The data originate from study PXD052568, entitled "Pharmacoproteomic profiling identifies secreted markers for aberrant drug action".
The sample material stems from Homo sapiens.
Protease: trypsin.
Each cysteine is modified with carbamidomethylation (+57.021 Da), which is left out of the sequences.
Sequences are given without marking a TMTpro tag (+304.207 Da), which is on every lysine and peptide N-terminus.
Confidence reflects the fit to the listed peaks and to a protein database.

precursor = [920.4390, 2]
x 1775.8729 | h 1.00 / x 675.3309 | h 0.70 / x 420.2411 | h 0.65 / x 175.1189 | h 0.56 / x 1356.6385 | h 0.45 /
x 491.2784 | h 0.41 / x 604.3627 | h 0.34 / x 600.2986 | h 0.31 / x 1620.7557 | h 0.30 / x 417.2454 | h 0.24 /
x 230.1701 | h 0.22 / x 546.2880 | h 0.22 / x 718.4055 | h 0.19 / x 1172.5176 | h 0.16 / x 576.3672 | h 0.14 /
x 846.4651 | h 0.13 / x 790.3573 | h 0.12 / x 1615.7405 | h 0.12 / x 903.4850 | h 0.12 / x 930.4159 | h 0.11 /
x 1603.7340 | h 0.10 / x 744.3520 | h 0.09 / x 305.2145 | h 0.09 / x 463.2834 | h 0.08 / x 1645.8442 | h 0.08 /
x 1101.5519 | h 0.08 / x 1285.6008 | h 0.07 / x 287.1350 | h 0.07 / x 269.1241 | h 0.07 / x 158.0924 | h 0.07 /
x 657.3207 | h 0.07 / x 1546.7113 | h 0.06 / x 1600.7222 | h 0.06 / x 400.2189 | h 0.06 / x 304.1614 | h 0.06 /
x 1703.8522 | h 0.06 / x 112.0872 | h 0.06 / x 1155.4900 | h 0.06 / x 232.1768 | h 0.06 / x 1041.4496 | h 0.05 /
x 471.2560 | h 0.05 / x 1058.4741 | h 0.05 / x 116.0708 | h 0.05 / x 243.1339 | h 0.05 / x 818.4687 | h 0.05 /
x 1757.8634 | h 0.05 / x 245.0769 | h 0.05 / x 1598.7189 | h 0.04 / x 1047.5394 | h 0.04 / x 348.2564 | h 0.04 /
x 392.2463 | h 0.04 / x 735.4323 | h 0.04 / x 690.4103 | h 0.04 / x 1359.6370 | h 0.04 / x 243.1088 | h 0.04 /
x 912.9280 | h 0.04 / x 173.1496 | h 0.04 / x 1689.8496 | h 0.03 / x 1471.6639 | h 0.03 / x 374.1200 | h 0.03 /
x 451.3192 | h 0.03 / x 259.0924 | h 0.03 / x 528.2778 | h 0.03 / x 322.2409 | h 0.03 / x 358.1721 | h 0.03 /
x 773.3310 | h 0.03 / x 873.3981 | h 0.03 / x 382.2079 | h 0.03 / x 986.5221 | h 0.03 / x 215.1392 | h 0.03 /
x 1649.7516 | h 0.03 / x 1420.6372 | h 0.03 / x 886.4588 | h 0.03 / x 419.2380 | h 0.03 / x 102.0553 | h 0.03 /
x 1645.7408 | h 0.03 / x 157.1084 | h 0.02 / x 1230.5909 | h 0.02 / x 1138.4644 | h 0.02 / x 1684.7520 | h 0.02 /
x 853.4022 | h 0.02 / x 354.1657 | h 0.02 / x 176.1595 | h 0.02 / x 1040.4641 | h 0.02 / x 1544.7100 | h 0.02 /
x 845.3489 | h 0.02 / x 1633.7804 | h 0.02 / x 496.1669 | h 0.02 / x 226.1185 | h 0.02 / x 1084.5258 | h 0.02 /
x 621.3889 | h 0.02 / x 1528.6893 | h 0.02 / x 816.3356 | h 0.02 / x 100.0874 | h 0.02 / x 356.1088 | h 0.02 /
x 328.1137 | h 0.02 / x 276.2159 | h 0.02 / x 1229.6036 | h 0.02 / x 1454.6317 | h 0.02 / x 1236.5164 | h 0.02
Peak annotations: y5 (675.33), b1 (420.24), y1 (175.12), y12-CH4SO (1356.64), b2 (491.28), b3 (604.36), y3 (417.25), y4 (546.29), b4 (718.41), y10-CH4SO (1172.52), a3 (576.37), b5 (846.47), y6 (790.36), b6 (903.49), y8-CH4SO (930.42), intact tag (305.21), a2 (463.28), b8-CH4SO (1101.55), y11-CH4SO (1285.60), y2-NH3 (287.14), y1-NH3 (158.09), y5-H2O (657.32), y3-NH3 (400.22), y2 (304.16), immonium R-NH3 (112.09), y9-CH4SO (1058.47), EL internal (243.13), a5 (818.47), DE internal (245.08), a1 (392.25), a4 (690.41), b10-CH4SO (1359.64), NQ internal (243.11), DEE internal (374.12), EE internal (259.09), y4-H2O (528.28), y6-NH3 (773.33), y7-CH4SO (873.40), b7-CH4SO (986.52), EL-CO internal (215.14), y12 (1420.64), b6-NH3 (886.46), immonium E (102.06), y1-H2O (157.11), b9-CH4SO (1230.59), DEE-H2O internal (356.11), y10 (1236.52)
Possible identities: {"DAINQGM(+15.99)DEELER": 0.99}
PTMs: oxidation on M7
Theoretical neutral mass: 1838.8641 Da
Backbone bonds with an ion: 12 of 12
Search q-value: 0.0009
Protein match: Pyruvate dehydrogenase E1 component subunit beta, mitochondrial (PDHB, P11177)
Taxon: Homo sapiens
Order not fixed by the main ion series: none